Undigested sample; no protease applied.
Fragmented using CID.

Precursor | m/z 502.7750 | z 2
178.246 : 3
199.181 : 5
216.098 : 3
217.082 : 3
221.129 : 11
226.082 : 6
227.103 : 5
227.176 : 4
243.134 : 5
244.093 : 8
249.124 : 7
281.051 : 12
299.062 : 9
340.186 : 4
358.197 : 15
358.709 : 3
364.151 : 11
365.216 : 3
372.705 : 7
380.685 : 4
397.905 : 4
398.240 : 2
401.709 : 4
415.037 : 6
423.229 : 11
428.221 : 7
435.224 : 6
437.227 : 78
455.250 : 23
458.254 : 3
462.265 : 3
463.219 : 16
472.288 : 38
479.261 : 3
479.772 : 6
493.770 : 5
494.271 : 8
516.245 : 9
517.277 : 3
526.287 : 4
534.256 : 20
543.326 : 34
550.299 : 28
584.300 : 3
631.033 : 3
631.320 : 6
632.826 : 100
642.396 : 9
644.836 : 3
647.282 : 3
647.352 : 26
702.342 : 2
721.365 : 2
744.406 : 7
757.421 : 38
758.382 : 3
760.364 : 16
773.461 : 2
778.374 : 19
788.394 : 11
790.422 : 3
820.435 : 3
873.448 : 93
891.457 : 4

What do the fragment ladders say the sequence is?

The precursor's neutral mass is 1003.535 Da, given m/z 502.7750 and charge 2+.

y ladder (C-terminus first), start = water + proton (19.018):
y ion 358.197: +339.179 = a gap (residues unknown)
y ion 455.250: +97.053 = P
y ion 526.287: +71.037 = A
y ion 778.374: +252.087 = a gap, perhaps D + H
y ion 891.457: +113.083 = L/I
Last y -> MH+ (whole peptide): 113.09 = L/I

b series | from N-terminus | start H+ (1.007):
b2 227.176: +226.169 = possibly L/I + L/I
b4 479.261: +252.085 = a gap, perhaps D + H
b5 550.299: +71.038 = A
b6 647.352: +97.053 = P
b7 744.406: +97.054 = P
b8 873.448: +129.042 = E
Difference between MH+ less water and the last b ion: 113.08 = L/I

What the steps support is LL[252.085]APPEL; they leave the rest open. L stands for leucine or isoleucine, which have the same mass.

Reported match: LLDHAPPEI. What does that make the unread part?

DH weighs 252.086, for the gap of 252.085.
The peptide's calculated mass is 1003.534 Da.

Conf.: 0.99
Peak assignments:
- b8, 873.448
- b8++, 437.227
- b5, 550.299
- b6, 647.352
- y4, 455.250
- y7, 778.374
- y7-H2O, 760.364
- y3, 358.197
- b7++, 372.705
- b7, 744.406
- b8-H2O++, 428.221
- precursor-H2O++, 493.770
- a2, 199.181
- y2-H2O, 243.134
- PE internal, 227.103
- b2, 227.176
- y7-H2O++, 380.685
- y3-H2O, 340.186
- y8, 891.457
- y5, 526.287
- b4, 479.261
Looks chimeric with: TFDVAPSRL (2+), giving b2 249.124, b3 364.151, b4 463.219, y4 472.288, b5 534.256, y5 543.326, y6 642.396, y7 757.421